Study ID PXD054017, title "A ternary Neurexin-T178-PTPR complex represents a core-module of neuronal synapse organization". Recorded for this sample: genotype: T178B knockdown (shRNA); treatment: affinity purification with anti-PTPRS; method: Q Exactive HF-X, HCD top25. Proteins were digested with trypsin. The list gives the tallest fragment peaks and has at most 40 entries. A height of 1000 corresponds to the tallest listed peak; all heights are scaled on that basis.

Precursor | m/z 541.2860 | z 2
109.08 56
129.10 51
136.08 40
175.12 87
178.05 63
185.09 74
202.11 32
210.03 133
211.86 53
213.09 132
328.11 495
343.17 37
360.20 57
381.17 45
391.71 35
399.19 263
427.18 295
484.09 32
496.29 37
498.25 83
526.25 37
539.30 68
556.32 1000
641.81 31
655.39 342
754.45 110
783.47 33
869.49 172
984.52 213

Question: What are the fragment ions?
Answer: {"y1": 175.12, "y3": 360.20, "y5": 556.32, "y6": 655.39, "y7": 754.45, "y8": 869.49, "y9": 984.52, "b2": 213.09, "b3": 328.11, "b4": 427.18, "b5": 526.25, "y3-17": 343.17, "y5-17": 539.30, "a2": 185.09, "a4": 399.19, "a5": 498.25}

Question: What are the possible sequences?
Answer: PDDVVPVGQR
Reliability: very strong, 99%
Competing matches: none found

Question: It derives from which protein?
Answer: Integral membrane protein 2B (Itm2b, Q5XIE8, Rattus norvegicus), residues 41 to 50.

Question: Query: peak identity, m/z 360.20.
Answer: The ion y3 accounts for m/z 360.20: the last 3 residues (GQR), charge 1+.

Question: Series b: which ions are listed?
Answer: b2, b3, b4 and b5.